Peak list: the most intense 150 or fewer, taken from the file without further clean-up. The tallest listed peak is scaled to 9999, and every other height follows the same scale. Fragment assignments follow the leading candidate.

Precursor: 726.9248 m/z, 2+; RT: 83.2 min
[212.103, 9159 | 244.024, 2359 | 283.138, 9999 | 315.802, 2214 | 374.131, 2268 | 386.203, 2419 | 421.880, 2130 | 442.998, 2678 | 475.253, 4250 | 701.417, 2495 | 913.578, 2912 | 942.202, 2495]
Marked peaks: 475.253 y4, 701.417 y6 +LI, 913.578 y8 +VL, 386.203 y3-H2O, 283.138 internal PNA
Proposed peptide: GSPNALVLLIAQEK (confidence 60%)

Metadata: Sample origin: Homo sapiens. The proteins were cleaved with trypsin. Spectra from Q Exactive, fragmentation method HCD.